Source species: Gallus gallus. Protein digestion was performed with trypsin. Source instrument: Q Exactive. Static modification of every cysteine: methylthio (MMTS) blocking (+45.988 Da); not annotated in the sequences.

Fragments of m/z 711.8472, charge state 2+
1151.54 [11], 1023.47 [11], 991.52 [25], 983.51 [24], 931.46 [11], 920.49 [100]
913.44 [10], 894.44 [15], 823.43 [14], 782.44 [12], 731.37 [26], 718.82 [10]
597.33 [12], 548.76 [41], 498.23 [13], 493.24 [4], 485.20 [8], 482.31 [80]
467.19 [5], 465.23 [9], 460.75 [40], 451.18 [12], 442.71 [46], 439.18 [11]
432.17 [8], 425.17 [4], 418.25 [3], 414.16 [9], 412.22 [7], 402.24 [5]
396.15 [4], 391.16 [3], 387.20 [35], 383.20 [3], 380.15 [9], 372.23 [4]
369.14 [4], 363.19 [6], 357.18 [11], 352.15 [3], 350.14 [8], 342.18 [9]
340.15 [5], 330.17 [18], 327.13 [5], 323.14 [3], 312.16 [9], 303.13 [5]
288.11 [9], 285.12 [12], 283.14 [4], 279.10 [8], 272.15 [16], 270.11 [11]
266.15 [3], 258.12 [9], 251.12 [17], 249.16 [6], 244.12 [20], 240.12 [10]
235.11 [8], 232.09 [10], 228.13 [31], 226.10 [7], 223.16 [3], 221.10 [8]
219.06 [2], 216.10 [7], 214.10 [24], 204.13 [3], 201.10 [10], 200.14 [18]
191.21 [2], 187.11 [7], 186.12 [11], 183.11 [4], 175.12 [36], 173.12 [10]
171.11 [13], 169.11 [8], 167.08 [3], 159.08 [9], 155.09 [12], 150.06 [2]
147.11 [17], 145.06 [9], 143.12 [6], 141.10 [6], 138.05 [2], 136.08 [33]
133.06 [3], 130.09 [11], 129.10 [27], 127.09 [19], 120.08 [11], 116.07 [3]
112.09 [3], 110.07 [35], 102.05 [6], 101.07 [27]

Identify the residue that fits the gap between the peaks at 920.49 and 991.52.
They sit 71.03 apart, and that matches alanine (A) (residue mass 71.04).

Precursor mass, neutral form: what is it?
Multiplying (m/z − 1.00728) by 2 gives a neutral mass of 1421.680 Da.

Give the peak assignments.
y1 +R 175.12 | y4 +PLP 482.31 | y5 +D 597.33 | y7 +PE 823.43 | y7^2 412.22 | y8 +P 920.49 | y8^2 460.75 | y9 +A 991.52 | b2 +SG 145.06 | b3 +S 232.09 | b4 +A 303.13 | b5 +E 432.17 | b12 1151.54 | b4-H2O 285.12 | b5-H2O 414.16 | b6-H2O 485.20 | int GSA 216.10 | int APP 266.15 | int PPED 439.18 | imm(R-NH3) 112.09

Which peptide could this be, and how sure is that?
SGSAEAPPEDPLPR (very high, 99%)

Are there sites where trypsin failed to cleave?
No site was missed.

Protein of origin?
Mitogen-activated protein kinase kinase kinase kinase (LOC107055388, A0A8V0Y9Q1), residues 413 to 426.

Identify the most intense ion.
The peak at m/z 920.49 is assigned to y8, which represents the last 8 residues (PPEDPLPR), charge 1+.